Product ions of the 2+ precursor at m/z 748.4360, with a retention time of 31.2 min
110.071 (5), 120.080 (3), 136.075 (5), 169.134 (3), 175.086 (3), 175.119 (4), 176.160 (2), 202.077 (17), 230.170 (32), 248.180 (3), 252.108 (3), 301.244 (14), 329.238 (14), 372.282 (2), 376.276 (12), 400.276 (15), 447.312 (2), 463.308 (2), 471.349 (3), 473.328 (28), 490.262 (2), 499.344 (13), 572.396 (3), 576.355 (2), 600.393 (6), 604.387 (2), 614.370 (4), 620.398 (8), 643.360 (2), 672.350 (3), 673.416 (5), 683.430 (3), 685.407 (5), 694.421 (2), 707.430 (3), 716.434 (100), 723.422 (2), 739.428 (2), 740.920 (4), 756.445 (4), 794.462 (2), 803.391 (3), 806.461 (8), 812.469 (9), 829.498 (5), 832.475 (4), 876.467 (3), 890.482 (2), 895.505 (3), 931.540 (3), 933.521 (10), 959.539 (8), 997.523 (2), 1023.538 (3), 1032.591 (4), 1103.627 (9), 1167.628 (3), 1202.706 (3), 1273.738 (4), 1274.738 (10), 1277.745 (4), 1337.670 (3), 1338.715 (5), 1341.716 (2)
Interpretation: (tmt)-VAVTM(ox)EFPK(tmt), probability 0.99
Molecular formula: C63[13C]8H116N12[15N]2O18S | Calculated monoisotopic mass: 1494.8522 Da | Cleavages seen: 7 of 8 | Observed mass: 1494.857 Da | Order not fixed by the main ion series: M5-E6
Identified fragments:
110.071 5 unknown
120.080 3 F immonium
136.075 5 unknown
169.134 3 unknown
175.086 3 unknown
175.119 4 unknown
176.160 2 unknown
202.077 17 unknown
230.170 32 cleaved tag
248.180 3 unknown
252.108 3 unknown
301.244 14 a1
329.238 14 b1
372.282 2 a2
376.276 12 y1
400.276 15 b2
447.312 2 unknown
463.308 2 unknown
471.349 3 a3
473.328 28 y2
490.262 2 y6-H2O(2+)
499.344 13 b3
572.396 3 a4
576.355 2 unknown
600.393 6 b4
604.387 2 unknown
614.370 4 unknown
620.398 8 y3
643.360 2 unknown
672.350 3 unknown
673.416 5 unknown
683.430 3 b5-CH4SO
685.407 5 unknown
694.421 2 unknown
707.430 3 unknown
716.434 100 p-CH4SO(2+)
723.422 2 unknown
739.428 2 p-H2O(2+)
740.920 4 unknown
756.445 4 unknown
794.462 2 unknown
803.391 3 unknown
806.461 8 unknown
812.469 9 b6-CH4SO
829.498 5 unknown
832.475 4 y5-CH4SO
876.467 3 b6
890.482 2 unknown
895.505 3 unknown
931.540 3 unknown
933.521 10 y6-CH4SO
959.539 8 b7-CH4SO
997.523 2 y6
1023.538 3 b7
1032.591 4 y7-CH4SO
1103.627 9 y8-CH4SO
1167.628 3 y8
1202.706 3 unknown
1273.738 4 unknown
1274.738 10 unknown
1277.745 4 unknown
1337.670 3 unknown
1338.715 5 unknown
1341.716 2 unknown

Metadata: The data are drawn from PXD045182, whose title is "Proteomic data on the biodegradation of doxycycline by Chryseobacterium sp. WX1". The biological source of the sample is Chryseobacterium sp. P567. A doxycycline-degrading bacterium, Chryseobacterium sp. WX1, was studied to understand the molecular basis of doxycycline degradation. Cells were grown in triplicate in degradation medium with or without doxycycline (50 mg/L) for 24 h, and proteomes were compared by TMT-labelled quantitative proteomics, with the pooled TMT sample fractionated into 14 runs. Protein digestion was performed with trypsin. Precursors were fragmented using HCD; instrument: Orbitrap Exploris 480.